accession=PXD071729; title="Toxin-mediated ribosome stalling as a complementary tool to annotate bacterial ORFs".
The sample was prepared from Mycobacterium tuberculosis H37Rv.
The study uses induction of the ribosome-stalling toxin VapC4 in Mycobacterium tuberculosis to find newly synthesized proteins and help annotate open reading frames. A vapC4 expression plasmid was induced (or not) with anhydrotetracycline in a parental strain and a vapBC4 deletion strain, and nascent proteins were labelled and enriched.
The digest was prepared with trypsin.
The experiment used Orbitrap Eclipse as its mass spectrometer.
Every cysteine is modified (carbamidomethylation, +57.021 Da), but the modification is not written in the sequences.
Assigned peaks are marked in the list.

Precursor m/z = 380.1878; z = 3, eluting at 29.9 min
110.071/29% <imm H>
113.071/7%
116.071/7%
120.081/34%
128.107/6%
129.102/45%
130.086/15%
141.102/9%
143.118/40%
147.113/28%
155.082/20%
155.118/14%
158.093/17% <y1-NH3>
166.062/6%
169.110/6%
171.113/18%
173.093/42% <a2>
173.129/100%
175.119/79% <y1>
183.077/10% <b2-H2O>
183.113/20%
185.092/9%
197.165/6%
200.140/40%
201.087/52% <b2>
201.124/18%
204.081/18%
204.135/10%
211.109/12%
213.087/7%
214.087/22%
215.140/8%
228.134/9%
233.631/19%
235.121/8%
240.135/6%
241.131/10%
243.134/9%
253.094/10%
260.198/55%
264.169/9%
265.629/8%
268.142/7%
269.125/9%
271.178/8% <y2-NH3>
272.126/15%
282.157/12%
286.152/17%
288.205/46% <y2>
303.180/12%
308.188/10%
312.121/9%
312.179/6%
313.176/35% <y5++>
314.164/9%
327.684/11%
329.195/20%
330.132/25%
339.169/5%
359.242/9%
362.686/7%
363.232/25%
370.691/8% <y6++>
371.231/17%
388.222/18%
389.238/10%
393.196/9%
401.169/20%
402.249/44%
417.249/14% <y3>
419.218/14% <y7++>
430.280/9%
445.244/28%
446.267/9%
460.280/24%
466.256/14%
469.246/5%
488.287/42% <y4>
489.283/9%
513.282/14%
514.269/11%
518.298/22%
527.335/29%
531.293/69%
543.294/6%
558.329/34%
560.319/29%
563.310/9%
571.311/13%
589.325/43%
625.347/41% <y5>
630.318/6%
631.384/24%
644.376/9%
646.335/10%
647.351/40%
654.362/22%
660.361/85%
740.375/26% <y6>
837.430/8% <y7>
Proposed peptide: AETPDHAELR - 99%
Mods: none
Formula: C47H75N15O18
Precursor mass error: +0.1 ppm
Share of listed intensity explained: 23%
Bond coverage: 8 of 9
Protein match: Probable PhiRv1 phage protein (Rv1580c, O06610)
Protein positions: 2-11
Protein's organism: Mycobacterium tuberculosis
Observed mass: 1137.542 Da
Stretches of unproven order: A1-E2
Likely co-fragmented peptide: TVLGPSGK (2+), giving y1 147.113, b2 201.124, y2 204.135, b4 371.231, y4 388.222, y5 445.244, y6 558.329